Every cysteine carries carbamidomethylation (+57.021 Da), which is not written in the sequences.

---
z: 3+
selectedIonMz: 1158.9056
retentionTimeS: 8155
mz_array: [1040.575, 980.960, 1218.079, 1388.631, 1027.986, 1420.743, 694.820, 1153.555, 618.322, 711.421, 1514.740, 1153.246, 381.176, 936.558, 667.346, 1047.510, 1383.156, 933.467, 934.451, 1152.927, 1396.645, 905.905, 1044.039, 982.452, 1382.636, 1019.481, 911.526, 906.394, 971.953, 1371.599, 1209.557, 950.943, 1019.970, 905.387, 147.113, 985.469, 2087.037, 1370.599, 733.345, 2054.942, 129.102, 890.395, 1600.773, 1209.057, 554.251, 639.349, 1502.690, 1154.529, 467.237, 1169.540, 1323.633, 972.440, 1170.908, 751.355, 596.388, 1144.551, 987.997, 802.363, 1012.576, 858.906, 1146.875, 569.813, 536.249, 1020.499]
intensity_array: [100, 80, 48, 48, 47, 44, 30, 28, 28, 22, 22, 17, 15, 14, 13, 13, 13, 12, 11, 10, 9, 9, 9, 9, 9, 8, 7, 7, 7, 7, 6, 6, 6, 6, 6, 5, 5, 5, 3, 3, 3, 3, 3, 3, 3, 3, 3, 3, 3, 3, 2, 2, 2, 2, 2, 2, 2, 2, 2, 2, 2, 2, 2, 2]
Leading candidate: VNRLLDSLEPPGEPGPSTNIPENDTVDGREEK (very likely, 90%)
Mods: none
Elemental formula: C146H236N42O56
Intensity explained: 62%
Bond coverage: 14 of 31
Source protein: Protein TFG (TFG, Q92734)
Protein positions: 116-147
Taxon: Homo sapiens
Precursor neutral mass: 3473.695 Da
Residues whose order the peaks leave open: V1-L5, S7-L8, P11-E13, P14-G15, P16-S17, T18-N19, P21-D24, T25-V26, G28-E31
Ion assignments:
m/z 129.102: y_1-H2O+
m/z 147.113: y_1+
m/z 381.176: internal-EPPG
m/z 467.237: y_8++
m/z 596.388: b_5+
m/z 618.322: y_5+
m/z 694.820: y_12++
m/z 711.421: b_6+
m/z 733.345: y_6+
m/z 751.355: y_13++
m/z 858.906: y_15++
m/z 911.526: b_8+
m/z 933.467: y_8+
m/z 950.943: y_17++
m/z 1012.576: a_9+
m/z 1019.481: y_19-NH3++
m/z 1027.986: y_19++
m/z 1040.575: b_9+
m/z 1044.039: b_20++
m/z 1153.246: prec-NH3+++
m/z 1169.540: y_22++
m/z 1209.057: y_23-H2O++
m/z 1209.557: y_23-NH3++
m/z 1218.079: y_23++
m/z 1370.599: y_12-H2O+
m/z 1371.599: y_12-NH3+
m/z 1382.636: y_26++
m/z 1388.631: y_12+
m/z 1420.743: b_13+
m/z 2054.942: y_19+

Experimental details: The biological source of the sample is Homo sapiens. The sample: method: Q Exactive, LC-MS/MS. The protease used was trypsin. Fragmentation used: HCD.